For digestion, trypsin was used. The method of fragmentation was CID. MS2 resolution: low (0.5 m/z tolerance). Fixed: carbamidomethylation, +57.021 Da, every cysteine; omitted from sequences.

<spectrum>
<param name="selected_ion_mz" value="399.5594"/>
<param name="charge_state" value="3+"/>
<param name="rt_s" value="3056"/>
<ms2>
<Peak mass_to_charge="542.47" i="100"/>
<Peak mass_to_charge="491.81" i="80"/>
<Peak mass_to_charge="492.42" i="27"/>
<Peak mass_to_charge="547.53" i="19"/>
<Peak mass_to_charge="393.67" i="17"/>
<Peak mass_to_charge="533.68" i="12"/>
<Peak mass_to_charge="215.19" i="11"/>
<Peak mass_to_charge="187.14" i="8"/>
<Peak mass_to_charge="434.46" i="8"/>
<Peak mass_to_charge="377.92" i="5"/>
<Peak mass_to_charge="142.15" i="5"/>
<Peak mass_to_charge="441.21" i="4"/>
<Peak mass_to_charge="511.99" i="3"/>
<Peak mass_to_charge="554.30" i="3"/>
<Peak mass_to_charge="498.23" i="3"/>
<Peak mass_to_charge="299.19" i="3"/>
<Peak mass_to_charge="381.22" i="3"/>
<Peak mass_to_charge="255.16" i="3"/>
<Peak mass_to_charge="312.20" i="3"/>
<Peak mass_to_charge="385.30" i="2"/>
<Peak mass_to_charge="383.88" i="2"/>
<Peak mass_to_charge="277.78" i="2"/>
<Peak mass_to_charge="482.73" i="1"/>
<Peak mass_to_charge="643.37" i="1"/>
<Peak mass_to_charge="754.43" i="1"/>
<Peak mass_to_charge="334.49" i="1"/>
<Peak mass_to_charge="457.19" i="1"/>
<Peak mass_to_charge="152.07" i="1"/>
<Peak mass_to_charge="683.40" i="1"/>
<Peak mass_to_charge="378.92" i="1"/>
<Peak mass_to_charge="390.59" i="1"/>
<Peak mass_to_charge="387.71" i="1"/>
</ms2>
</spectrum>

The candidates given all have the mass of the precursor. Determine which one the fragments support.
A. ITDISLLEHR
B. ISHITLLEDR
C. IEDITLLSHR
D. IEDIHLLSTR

ITDISLLEHR, option A. How many b and y ions does each candidate match? 13 for A, 2 for B, 3 for C and 2 for D.

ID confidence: high, 99%
Identified fragments: a2 (187.14) | b2 (215.19) | y6++ (377.92) | p-H2O+++ (393.67) | y3 (441.21) | y8++ (491.81) | b9++ (511.99) | y9-H2O++ or y9-NH3++ (533.68) | y9++ (542.47) | y4 (554.30) | b6 (643.37) | y6 (754.43)